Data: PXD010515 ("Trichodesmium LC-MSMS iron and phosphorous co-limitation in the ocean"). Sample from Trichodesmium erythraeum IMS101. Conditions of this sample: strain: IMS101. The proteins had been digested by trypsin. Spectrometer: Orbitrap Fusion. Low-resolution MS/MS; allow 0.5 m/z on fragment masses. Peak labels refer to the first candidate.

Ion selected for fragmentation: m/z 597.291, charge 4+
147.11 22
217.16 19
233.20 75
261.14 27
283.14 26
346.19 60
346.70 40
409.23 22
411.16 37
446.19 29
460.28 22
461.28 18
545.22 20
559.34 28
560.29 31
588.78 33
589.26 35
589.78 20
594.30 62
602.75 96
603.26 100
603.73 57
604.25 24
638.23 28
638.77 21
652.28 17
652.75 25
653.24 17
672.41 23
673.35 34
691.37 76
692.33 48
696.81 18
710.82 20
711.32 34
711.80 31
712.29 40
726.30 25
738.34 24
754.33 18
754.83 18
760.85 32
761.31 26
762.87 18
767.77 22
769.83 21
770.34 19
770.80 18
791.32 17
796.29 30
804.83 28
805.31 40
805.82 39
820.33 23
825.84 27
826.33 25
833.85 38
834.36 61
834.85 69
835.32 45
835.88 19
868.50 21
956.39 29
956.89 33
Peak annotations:
147.11: y1
409.23: y3
594.30: y5
691.37: y6
346.19: y6++
711.32: y13++
760.85: y14++
834.36: y15++
956.39: y17++
261.14: b2
603.26: b10++
652.75: b11++
726.30: b12++
805.31: b14++
673.35: y6-H2O
761.31: y7-NH3
233.20: a2
Call: FLSQPFFVAEVFTGSPGQYVK plus a calcium ion in place of two protons (+37.947 Da), site not determined, fairly high
Protein: ATP synthase subunit beta (atpD, Q10Z38); Protein's organism: Trichodesmium erythraeum; Precursor neutral mass: 2385.135 Da